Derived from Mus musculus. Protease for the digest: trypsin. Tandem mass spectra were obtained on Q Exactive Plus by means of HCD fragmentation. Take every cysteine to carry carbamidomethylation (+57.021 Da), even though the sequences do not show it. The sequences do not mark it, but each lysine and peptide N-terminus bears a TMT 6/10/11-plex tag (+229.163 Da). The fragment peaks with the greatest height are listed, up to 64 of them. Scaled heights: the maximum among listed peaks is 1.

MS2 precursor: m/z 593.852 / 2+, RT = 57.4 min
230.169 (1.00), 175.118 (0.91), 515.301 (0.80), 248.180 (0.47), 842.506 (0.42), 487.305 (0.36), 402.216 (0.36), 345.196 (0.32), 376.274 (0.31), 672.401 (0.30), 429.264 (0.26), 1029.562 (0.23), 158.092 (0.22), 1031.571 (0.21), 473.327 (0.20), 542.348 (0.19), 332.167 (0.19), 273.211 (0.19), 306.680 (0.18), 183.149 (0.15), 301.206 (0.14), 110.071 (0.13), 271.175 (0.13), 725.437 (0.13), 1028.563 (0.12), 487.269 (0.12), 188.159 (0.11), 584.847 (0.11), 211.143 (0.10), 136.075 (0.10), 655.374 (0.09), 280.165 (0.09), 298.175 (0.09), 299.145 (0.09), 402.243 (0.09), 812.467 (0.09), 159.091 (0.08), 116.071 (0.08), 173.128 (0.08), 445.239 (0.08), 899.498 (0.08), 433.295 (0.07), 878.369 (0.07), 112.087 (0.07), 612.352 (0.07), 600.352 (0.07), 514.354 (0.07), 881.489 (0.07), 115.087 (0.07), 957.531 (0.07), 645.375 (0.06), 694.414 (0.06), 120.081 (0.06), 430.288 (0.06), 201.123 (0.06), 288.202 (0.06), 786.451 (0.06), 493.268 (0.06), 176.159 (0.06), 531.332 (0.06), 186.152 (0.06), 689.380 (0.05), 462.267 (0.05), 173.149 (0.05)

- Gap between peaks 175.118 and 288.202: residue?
  The peaks are 113.084 apart, matching leucine or isoleucine (L/I) with residue mass 113.084.

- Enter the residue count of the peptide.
  Peptide length = 9 residues.

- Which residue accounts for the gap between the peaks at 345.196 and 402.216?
  The residue mass of glycine (G) is 57.021, which matches the gap of 57.020.

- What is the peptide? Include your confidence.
  #1 DGIPISSLR: secure

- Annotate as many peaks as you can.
  175.12: y1; 288.20: y2; 462.27: y4; 672.40: y6; 842.51: y8; 345.20: b1; 402.22: b2; 515.30: b3; 612.35: b4; 725.44: b5; 812.47: b6; 899.50: b7; 158.09: y1-NH3; 271.18: y2-NH3; 445.24: y4-NH3; 655.37: y6-NH3; 881.49: b7-H2O; 487.31: a3; 584.85: p-H2O^2; 173.13: int(IS-CO); 183.15: int(IP-CO); 201.12: int(IS); 211.14: int(IP); 280.17: int(PIS-H2O); 298.18: int(PIS); 112.09: imm R-NH3; 230.17: tag ion